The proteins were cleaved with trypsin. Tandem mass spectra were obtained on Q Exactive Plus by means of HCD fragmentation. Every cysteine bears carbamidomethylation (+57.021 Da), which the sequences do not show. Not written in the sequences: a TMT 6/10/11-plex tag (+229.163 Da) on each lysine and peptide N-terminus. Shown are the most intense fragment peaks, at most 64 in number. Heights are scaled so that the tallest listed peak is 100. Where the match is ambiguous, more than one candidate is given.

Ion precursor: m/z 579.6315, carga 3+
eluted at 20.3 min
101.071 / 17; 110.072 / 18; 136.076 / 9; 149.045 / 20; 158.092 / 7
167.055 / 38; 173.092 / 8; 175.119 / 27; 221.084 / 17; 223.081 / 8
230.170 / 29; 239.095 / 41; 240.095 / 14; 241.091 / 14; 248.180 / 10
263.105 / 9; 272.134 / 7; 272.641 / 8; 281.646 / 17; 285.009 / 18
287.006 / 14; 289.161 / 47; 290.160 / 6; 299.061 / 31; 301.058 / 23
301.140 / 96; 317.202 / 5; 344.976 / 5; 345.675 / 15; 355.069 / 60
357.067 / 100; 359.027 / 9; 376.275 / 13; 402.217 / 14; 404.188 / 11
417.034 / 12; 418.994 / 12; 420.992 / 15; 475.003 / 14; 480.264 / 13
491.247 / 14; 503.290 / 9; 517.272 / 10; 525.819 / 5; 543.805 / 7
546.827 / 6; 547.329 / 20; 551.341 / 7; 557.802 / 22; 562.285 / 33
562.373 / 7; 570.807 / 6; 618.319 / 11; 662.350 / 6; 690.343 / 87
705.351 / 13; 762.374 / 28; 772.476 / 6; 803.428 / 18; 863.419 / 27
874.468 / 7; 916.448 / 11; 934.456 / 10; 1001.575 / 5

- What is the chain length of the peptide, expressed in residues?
  The peptide has 14 residues.

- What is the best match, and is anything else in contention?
  CTAQLATGSTIDNR, confident, 99%

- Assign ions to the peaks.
  y1 175.12
y2 289.16
y3 404.19
y4 517.27
y5 618.32
y6 705.35
y7 762.37
y8 863.42
y9 934.46
b2 491.25
b3 562.29
b4 690.34
b5 803.43
b6 874.47
y1-NH3 158.09
y2-NH3 272.13
y9-H2O 916.45
a4 662.35
Imm-Q 101.07
tag ion 230.17

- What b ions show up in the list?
  b2, b3, b4, b5 and b6.